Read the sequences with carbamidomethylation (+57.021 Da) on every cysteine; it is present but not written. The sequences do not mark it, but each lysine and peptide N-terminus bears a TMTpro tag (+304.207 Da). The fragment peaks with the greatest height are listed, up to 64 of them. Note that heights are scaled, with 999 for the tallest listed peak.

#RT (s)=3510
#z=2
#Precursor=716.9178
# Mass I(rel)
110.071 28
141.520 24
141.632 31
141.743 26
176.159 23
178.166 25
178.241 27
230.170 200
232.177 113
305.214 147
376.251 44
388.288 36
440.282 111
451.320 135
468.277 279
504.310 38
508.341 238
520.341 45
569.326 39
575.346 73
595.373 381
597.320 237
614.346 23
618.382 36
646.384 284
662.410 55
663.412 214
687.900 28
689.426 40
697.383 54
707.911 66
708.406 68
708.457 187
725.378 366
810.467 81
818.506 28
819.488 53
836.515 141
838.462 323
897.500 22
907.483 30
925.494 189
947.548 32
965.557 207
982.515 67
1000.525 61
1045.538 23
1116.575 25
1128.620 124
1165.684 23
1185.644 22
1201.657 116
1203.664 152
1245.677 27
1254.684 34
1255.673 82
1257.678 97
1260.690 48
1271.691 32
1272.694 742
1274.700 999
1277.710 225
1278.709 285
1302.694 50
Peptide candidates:
1. YEQLSGK	0.99
Mods: only the fixed ones | Formula: C52[13C]14H107N11[15N]4O19 | Calculated monoisotopic mass: 1431.8219 Da | Mass error: -0.6 ppm | Share of listed intensity explained: 43% | Cleavages seen: 6 of 6 | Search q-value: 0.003 | Taxon: Homo sapiens | Peptide ends: one end was not made by the enzyme | Residues the ladder does not order: none
Assignments: intact tag = 305.214, a1 = 440.282, y1 = 451.320, b1 = 468.277, y2 = 508.341, a2 = 569.326, y3 = 595.373, b2 = 597.320, a3 = 697.383, parent-H2O++ = 707.911, parent-NH3++ = 708.406, y4 = 708.457, b3 = 725.378, a4 = 810.467, y5-H2O = 818.506, y5-NH3 = 819.488, y5 = 836.515, b4 = 838.462, a5 = 897.500, b5-H2O = 907.483, b5 = 925.494, y6-H2O = 947.548, y6 = 965.557, b6 = 982.515

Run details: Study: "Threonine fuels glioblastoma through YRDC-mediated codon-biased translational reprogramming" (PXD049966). The material is from Homo sapiens. Recorded for this sample: strain: GSC456; material: glioblastoma stem cells; health: glioblastoma; fraction: 04. Cleaved with trypsin. Note that the data were acquired on Orbitrap Fusion Lumos with HCD fragmentation.